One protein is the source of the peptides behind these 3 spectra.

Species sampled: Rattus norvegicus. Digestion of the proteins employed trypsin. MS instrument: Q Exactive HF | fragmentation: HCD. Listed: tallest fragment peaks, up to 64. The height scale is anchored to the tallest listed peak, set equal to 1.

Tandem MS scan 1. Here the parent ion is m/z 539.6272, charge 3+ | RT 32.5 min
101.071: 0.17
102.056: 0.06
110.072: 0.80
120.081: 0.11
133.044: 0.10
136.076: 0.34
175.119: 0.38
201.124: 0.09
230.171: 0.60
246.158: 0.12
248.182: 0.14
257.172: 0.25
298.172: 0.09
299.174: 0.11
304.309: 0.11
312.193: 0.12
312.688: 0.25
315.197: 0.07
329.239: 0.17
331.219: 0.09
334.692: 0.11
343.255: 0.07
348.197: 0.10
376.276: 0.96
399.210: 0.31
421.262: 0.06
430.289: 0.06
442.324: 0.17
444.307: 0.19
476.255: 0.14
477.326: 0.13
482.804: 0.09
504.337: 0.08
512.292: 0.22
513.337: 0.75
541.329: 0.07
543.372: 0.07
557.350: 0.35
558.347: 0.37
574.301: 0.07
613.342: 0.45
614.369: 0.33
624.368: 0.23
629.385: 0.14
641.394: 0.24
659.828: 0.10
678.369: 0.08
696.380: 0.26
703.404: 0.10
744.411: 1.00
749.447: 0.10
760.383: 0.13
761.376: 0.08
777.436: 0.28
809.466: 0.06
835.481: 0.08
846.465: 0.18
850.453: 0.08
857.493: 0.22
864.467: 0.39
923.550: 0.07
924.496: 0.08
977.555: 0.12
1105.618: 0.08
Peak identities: y1 (175.119) | y3 (399.210) | y4 (512.292) | y5 (613.342) | y6 (760.383) | b1 (331.219) | b2 (444.307) | b3 (558.347) | b4 (629.385) | b5 (744.411) | b6 (857.493) | y5-H2O++ (298.172) | y6-CH4SO (696.380) | y7-CH4SO (809.466) | y8-CH4SO (924.496) | internal LNA (299.174) | immonium H (110.072) | tag ion (230.171)
Ranking:
1. [+229.1629]-TLNADLM[+15.9949]TLSHR | 99%

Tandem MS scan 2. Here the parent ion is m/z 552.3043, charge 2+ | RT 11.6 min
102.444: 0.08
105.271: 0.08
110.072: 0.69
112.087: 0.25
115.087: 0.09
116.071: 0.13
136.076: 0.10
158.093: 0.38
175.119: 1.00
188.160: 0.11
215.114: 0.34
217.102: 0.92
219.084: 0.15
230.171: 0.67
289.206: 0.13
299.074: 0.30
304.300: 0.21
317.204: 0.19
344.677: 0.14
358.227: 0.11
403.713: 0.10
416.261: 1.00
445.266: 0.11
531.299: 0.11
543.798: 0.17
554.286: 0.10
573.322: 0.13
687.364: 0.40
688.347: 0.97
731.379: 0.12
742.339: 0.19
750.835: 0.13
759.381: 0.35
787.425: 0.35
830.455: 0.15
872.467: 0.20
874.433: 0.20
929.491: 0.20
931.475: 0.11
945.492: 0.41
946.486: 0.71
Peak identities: y1 (175.119) | y4 (416.261) | y5 (531.299) | b1 (317.204) | b2 (445.266) | b3 (573.322) | b4 (688.347) | b5 (759.381) | b6 (872.467) | b7 (929.491) | y1-NH3 (158.093) | y2-NH3 (215.114) | a1 (289.206) | p-NH3++ (543.798) | immonium R-NH3 (112.087) | tag ion (230.171)
Ranking:
1. [+229.1629]-SQQDALGR | 99%

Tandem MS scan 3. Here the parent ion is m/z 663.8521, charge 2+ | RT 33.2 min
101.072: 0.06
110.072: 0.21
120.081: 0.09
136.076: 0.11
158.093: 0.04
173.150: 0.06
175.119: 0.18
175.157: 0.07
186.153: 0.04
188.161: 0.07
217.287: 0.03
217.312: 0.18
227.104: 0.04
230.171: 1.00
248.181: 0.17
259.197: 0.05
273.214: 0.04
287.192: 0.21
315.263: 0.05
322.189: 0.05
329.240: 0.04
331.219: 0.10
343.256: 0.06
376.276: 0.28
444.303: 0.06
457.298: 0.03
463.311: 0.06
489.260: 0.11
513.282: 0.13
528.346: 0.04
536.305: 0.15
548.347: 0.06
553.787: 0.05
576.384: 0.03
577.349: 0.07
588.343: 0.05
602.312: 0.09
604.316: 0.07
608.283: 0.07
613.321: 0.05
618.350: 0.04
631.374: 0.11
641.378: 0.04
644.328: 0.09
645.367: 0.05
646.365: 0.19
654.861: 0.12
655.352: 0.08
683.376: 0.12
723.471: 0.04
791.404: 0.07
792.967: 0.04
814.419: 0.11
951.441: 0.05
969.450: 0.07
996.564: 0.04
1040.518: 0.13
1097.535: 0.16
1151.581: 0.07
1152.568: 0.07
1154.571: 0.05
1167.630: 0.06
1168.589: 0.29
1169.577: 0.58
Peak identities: y1 (376.276) | y2 (536.305) | y3 (683.376) | y4 (814.419) | y6 (1040.518) | b1 (287.192) | b3 (513.282) | b4 (644.328) | b5 (791.404) | b6 (951.441) | a1 (259.197) | immonium F (120.081) | tag ion (230.171)
Ranking:
1. [+229.1629]-GPEMFC[+57.0215]K[+229.1629] | 99%

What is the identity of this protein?
Basement membrane-specific heparan sulfate proteoglycan core protein (Lama1, D4A409).